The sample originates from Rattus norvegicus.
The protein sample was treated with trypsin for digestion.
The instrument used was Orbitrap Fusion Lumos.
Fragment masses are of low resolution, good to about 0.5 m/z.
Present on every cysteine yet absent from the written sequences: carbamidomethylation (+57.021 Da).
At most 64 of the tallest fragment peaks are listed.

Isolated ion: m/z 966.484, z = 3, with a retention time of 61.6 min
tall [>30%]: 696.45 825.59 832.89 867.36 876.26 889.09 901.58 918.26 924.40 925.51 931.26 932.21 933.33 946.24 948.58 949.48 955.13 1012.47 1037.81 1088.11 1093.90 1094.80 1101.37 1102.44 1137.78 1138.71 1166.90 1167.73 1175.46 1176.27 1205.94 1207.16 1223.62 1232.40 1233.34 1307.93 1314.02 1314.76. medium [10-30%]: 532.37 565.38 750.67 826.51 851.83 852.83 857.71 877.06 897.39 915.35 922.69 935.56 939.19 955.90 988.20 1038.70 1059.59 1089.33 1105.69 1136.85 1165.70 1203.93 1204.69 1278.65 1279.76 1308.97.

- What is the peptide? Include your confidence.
  TGLYNYYDDEKEKLQLVEMPLAHK
Match probability: 0.99

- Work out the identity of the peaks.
  532.37 is b5-NH3 | 565.38 is y5 | 696.45 is y6 | 825.59 is y7 | 826.51 is y7 M+1 | 832.89 is y14^2 | 867.36 is b14^2 | 897.39 is y15^2 | 924.40 is y8 | 925.51 is y8 M+1 | 931.26 is b15^2 | 1012.47 is y17^2 | 1037.81 is y9 | 1038.70 is y9 M+1 | 1093.90 is y18^2 | 1105.69 is b9 | 1165.70 is y10 | 1175.46 is y19^2 | 1232.40 is y20^2 | 1278.65 is y11 | 1279.76 is y11 M+1 | 1307.93 is b22^2 | 1314.02 is y21^2

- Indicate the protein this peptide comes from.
  Serpin H1 (Serpinh1, P29457), residues 239 to 262.